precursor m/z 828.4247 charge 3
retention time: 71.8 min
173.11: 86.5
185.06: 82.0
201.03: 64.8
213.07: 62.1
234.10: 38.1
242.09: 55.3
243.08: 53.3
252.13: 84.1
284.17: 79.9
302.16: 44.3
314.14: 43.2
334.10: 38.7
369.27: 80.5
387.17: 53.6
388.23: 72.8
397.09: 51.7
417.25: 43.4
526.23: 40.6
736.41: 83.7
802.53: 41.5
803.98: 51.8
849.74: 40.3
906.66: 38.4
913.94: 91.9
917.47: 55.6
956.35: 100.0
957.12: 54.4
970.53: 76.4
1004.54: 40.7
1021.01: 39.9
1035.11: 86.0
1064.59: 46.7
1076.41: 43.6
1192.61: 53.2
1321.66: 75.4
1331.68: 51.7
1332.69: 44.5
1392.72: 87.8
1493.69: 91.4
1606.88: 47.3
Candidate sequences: {"ETAIELGYLTAEQFDEWVK[Label:13C(6)15N(2)]PK[Label:13C(6)15N(2)]": "99%"}
PTMs: a heavy SILAC label on K19 and a heavy SILAC label on K21
Theoretical neutral mass: 2482.2603 Da
Mass error: -3.2 ppm
Cleavages seen: 14 of 20
Protein's organism: Homo sapiens
Precursor neutral mass: 2482.252 Da
Residues whose order the peaks leave open: E1-A3, G7-Y8, E16-V18, P20-K21
Fragment annotation: 913.94 is y15++; 1493.69 is y12+; 1392.72 is y11+; 1035.11 is y17++; 252.13 is y2+; 970.53 is y16++; 1321.66 is y10+; 388.23 is y3+; 213.07 is b2-H2O+; 917.47 is y7+; 1192.61 is y9+; 803.98 is y13++; 1606.88 is y13+; 1064.59 is y8+; 302.16 is b3+; 802.53 is y6+; 526.23 is b5-H2O+; 234.10 is y2-H2O+

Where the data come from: This one is from Homo sapiens. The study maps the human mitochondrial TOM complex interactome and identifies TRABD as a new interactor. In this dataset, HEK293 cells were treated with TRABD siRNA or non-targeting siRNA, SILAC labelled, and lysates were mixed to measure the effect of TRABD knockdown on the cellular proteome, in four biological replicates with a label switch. Enzymatic digestion was performed using trypsin. Fragmentation: HCD; instrument: Orbitrap Ascend. Fragments were measured at unit resolution, so match them within 0.5 m/z.